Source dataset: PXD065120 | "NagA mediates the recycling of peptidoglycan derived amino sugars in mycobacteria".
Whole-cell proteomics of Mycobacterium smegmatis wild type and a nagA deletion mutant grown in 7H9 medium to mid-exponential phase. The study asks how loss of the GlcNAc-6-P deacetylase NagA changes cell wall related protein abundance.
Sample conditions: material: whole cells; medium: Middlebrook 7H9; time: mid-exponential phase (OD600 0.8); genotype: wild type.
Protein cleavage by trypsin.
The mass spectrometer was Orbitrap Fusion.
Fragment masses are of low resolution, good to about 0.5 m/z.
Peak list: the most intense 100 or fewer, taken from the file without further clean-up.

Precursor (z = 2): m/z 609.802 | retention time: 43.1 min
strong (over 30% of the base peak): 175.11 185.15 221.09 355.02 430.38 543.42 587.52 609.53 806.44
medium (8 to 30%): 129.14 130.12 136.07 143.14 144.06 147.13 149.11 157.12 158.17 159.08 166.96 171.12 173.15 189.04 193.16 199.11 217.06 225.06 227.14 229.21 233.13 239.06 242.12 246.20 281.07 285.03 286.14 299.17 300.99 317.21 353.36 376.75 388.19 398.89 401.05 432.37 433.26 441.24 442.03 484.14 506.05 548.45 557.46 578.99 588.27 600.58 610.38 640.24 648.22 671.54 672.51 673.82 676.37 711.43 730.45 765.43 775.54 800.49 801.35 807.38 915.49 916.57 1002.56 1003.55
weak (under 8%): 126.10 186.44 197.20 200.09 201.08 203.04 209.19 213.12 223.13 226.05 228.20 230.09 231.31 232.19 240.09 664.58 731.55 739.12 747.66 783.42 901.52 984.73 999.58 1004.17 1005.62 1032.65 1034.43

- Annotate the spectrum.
  y1 +R 175.11; y2 +A 246.20; y3 +A 317.21; y4 +L 430.38; y5 +L 543.42; y6 +Q 671.54; y7 +E 800.49; y8 +D 915.49; y9 +S 1002.56; b2 +DT 217.06; b6 676.37; y1-H2O 157.12; y2-NH3 229.21; y7-NH3 783.42; b2-H2O 199.11; b3-H2O 286.14; a2 189.04; y6+i 672.51; y7+i 801.35; y8+i 916.57; y9+i 1003.55

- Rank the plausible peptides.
  DTSDEQLLAAR
Estimated probability: 0.99

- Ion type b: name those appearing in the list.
  b2 and b6.

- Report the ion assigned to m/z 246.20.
  The peak at m/z 246.20 is y2: the last 2 residues (AR), charge 1+.

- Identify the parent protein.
  Methyltransferase small (MSMEI_1852, I7G6P4), residues 395 to 405.

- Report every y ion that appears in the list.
  y1, y2, y3, y4, y5, y6, y7, y8 and y9.